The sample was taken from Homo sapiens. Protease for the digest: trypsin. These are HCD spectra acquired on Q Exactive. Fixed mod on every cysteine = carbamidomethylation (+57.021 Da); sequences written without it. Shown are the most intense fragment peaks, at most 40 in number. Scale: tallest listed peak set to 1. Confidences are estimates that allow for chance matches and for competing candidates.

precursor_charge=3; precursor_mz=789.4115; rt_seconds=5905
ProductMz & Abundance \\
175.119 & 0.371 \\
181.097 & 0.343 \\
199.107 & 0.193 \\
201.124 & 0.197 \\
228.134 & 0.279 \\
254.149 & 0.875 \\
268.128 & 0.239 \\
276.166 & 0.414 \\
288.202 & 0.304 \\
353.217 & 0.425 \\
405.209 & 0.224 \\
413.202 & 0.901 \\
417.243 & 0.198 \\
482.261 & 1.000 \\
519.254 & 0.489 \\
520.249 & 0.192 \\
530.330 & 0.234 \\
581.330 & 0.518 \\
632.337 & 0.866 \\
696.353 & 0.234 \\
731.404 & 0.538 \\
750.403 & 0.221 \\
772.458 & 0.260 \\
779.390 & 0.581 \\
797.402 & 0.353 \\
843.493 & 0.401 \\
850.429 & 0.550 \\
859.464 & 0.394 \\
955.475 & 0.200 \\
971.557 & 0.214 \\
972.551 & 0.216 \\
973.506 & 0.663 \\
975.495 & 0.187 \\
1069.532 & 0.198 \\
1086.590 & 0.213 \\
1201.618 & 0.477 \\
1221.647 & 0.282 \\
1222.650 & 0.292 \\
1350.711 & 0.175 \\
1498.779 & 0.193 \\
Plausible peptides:
- [+26.0157]-LNVEVDTAPTVDLNQVLNETR (0.90)
Modifications: an acetaldehyde adduct on the N-terminus | Precursor mass error: +0.1 ppm | Matched intensity: 75% | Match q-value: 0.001 | From protein: Keratin, type I cuticular Ha4 (KRT34, O76011) | Protein's organism: Homo sapiens
Fragment annotation:
| m/z | ion |
|---|---|
| 175.119 | y1 |
| 181.097 | internal-PT-H2O |
| 199.107 | internal-PT |
| 201.124 | internal-TV |
| 228.134 | internal-LN |
| 254.149 | b2 |
| 276.166 | y2 |
| 353.217 | b3 |
| 405.209 | y3 |
| 413.202 | internal-PTVD |
| 482.261 | b4 |
| 519.254 | y4 |
| 581.330 | b5 |
| 632.337 | y5 |
| 696.353 | b6 |
| 731.404 | y6 |
| 779.390 | b7-H2O |
| 797.402 | b7 |
| 850.429 | b8-H2O |
| 859.464 | y7 |
| 973.506 | y8 |
| 1086.590 | y9 |
| 1201.618 | y10 |
| 1498.779 | y13 |